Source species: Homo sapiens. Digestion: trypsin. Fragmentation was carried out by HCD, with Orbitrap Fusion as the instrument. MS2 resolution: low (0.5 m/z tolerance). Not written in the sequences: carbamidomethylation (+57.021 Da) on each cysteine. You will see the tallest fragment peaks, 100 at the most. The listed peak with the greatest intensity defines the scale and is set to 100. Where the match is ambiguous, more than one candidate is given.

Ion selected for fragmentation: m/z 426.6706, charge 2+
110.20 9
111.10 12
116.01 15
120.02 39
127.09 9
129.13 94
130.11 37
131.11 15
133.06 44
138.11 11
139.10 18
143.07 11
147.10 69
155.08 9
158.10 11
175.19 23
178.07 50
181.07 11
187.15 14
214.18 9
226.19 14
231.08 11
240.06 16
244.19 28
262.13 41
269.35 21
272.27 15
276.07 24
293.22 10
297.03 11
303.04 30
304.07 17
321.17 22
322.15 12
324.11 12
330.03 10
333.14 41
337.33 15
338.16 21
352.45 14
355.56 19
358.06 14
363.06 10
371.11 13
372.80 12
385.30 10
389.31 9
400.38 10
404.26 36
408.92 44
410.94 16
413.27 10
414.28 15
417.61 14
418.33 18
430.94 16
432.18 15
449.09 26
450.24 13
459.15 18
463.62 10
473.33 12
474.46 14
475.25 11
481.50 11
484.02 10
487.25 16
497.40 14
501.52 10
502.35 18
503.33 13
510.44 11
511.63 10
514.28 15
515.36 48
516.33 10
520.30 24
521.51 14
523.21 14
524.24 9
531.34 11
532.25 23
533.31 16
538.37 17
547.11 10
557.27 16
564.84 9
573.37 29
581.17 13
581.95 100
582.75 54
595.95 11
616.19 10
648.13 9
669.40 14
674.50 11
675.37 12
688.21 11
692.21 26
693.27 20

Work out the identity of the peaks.
147.10 y1
262.13 y2
333.14 y3
404.26 y4
532.25 y5
692.21 y6
449.09 b3
129.13 y1-H2O
303.04 b2-H2O
688.21 b6-H2O
133.06 a1
417.61 prec-H2O(2+)

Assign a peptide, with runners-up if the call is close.
CCQAADK
P(correct): 99%